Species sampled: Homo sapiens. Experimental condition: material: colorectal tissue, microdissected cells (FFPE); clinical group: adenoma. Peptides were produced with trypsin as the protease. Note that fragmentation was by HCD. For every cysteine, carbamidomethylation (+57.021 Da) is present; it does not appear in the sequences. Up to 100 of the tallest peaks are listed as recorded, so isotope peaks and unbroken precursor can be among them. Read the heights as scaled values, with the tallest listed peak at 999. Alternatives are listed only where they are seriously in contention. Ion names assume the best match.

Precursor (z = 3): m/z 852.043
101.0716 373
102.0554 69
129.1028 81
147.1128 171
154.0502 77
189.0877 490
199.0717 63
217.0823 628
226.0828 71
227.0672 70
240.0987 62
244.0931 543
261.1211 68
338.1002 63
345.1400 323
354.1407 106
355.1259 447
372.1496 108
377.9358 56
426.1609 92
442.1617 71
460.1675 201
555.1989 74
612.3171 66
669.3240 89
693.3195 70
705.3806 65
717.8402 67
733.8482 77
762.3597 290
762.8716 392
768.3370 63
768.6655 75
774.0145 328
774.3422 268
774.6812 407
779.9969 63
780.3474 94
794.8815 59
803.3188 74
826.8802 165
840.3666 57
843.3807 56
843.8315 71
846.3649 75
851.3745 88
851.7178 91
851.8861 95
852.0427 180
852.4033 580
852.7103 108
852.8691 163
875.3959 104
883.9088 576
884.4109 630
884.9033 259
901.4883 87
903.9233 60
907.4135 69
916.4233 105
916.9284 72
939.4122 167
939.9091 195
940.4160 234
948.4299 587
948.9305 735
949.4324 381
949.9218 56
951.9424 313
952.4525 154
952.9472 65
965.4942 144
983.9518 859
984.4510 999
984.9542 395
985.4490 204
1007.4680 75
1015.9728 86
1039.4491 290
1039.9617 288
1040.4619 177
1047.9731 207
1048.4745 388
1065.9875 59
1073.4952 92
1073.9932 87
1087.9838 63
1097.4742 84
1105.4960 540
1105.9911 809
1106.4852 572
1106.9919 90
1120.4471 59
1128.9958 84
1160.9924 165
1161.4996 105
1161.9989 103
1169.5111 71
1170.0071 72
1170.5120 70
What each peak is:
  147.1128 y1
  705.3806 y5
  965.4942 y7
  669.3240 y11²⁺
  733.8482 y12²⁺
  762.3597 y13²⁺
  826.8802 y14²⁺
  883.9088 y15²⁺
  948.4299 y16²⁺
  983.9518 y17²⁺
  1047.9731 y18²⁺
  1105.4960 y19²⁺
  1169.5111 y20²⁺
  217.0823 b2
  345.1400 b3
  460.1675 b4
  129.1028 y1-H2O
  901.4883 y7-CH4SO
  794.8815 y14-CH4SO²⁺
  875.3959 y15-NH3²⁺
  916.4233 y16-CH4SO²⁺
  939.4122 y16-H2O²⁺
  951.9424 y17-CH4SO²⁺
  1015.9728 y18-CH4SO²⁺
  1039.4491 y18-NH3²⁺
  1073.4952 y19-CH4SO²⁺
  1160.9924 y20-NH3²⁺
  199.0717 b2-H2O
  442.1617 b4-H2O
  189.0877 a2
  846.3649 precursor-NH3³⁺
  852.0427 precursor³⁺
  244.0931 internal QD
  372.1496 internal QDQ
  101.0716 imm(Q)
  102.0554 imm(E)
  884.4109 y15²⁺ 13C
  916.9284 y16-CH4SO²⁺ 13C
  939.9091 y16-H2O²⁺ 13C
  940.4160 y16-H2O²⁺ 13C2
  948.9305 y16²⁺ 13C
  949.4324 y16²⁺ 13C2
  952.4525 y17-CH4SO²⁺ 13C
  952.9472 y17-CH4SO²⁺ 13C2
  984.4510 y17²⁺ 13C
  984.9542 y17²⁺ 13C2
  985.4490 y17²⁺ 13C3
  1048.4745 y18²⁺ 13C
  1073.9932 y19-CH4SO²⁺ 13C
  1105.9911 y19²⁺ 13C
  1106.4852 y19²⁺ 13C2
  1106.9919 y19²⁺ 13C3
  1161.4996 y20-NH3²⁺ 13C
  1161.9989 y20-NH3²⁺ 13C2
  1170.0071 y20²⁺ 13C
  1170.5120 y20²⁺ 13C2
Potential peptides: {"SEQDQAENEGEDSAVLM[Oxidation]ERLCK": "99%"}
PTMs: oxidation on M17; Molecular formula: C100H164N30O44S2; Backbone bonds with an ion: 13 of 21; Order not shown by the fragments: S1-E2, D12-V15, L16-M17, E18-C21